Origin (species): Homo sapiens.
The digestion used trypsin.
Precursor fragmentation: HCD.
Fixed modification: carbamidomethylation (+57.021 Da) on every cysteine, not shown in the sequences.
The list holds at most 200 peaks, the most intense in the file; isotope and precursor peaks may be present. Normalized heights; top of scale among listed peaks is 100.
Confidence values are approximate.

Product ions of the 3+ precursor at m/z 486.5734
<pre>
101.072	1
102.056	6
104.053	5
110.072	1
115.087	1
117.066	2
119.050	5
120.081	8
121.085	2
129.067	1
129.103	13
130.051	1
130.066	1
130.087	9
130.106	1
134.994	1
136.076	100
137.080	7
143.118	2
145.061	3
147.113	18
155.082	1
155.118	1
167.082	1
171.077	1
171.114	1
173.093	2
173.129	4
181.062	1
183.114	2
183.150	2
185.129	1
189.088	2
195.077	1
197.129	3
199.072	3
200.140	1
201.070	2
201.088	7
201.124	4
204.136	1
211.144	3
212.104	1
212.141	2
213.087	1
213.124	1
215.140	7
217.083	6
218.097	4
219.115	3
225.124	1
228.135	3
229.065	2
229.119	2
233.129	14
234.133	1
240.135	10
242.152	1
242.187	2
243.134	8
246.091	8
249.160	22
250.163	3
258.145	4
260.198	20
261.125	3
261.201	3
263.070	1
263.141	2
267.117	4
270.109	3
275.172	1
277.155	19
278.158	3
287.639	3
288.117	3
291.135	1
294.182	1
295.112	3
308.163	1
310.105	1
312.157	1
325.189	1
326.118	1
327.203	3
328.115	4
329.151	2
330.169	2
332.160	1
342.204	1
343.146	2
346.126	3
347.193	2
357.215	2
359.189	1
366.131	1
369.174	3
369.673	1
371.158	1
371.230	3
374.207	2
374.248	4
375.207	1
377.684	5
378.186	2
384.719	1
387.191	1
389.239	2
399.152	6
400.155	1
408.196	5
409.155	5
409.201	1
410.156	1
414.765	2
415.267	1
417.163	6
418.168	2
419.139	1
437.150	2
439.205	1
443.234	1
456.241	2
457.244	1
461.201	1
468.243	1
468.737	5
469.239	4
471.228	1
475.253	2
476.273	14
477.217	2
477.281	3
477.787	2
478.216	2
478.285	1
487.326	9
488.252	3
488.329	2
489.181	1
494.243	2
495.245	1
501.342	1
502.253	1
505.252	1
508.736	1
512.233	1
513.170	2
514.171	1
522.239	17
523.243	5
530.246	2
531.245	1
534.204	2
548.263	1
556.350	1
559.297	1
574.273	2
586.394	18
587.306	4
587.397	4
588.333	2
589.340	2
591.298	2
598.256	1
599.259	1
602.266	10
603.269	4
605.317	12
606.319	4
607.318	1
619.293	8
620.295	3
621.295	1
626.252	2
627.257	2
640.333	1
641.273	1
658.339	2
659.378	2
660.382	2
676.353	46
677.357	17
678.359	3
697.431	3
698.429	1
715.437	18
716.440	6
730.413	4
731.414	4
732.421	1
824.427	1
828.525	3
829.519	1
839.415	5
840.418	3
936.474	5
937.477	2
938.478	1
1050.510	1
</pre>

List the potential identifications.
LYMNPYAESELK, probability 0.99

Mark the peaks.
{"102.056": "immonium E", "104.053": "immonium M", "129.103": "y_1-18", "130.087": "y_1-17", "136.076": "immonium Y", "137.080": "immonium Y 13C", "147.113": "y_1", "173.093": "int. AE-28", "189.088": "int. ES-28", "199.072": "int. ES-18", "201.088": "int. AE", "212.104": "int. NP", "215.140": "int. EL-28", "217.083": "int. ES", "218.097": "int. MN-28", "225.124": "int. EL-18", "233.129": "int. PY-28", "234.133": "int. PY-28 13C", "242.187": "y_2-18", "243.134": "int. EL", "246.091": "int. MN", "249.160": "a_2", "250.163": "a_2 13C", "260.198": "y_2", "261.125": "int. PY", "261.201": "y_2 13C", "267.117": "int. YM-28", "270.109": "int. AES-18", "277.155": "b_2", "278.158": "b_2 13C", "288.117": "int. AES", "295.112": "int. YM", "328.115": "int. ESE-18", "330.169": "y_6-17^2+", "332.160": "int. PYA", "343.146": "int. MNP", "346.126": "int. ESE", "371.230": "y_3-18", "389.239": "y_3", "408.196": "b_3", "409.155": "int. YMN", "409.201": "b_3 13C", "410.156": "int. YMN 13C", "417.163": "int. AESE", "418.168": "int. AESE 13C", "461.201": "int. PYAE", "468.737": "y_8^2+", "469.239": "y_8^2+ 13C", "476.273": "y_4", "494.243": "a_4", "495.245": "a_4 13C", "522.239": "b_4", "523.243": "b_4 13C", "587.306": "y_5-18", "591.298": "a_5", "602.266": "b_5-17", "603.269": "b_5-17 13C", "605.317": "y_5", "606.319": "y_5 13C", "607.318": "y_5 13C2", "619.293": "b_5", "620.295": "b_5 13C", "621.295": "b_5 13C2", "658.339": "y_6-18", "676.353": "y_6", "677.357": "y_6 13C", "678.359": "y_6 13C2", "839.415": "y_7", "840.418": "y_7 13C", "936.474": "y_8", "937.477": "y_8 13C", "938.478": "y_8 13C2", "1050.510": "y_9"}
Probably co-isolated: YSDM[Oxidation]IVAAIQAEK (3+, m/z 485.58): y_3 347.193, b_3 366.131, y_4 475.253, b_4 513.170, y_5 588.333, b_5 626.252, y_6 659.378, y_7 730.413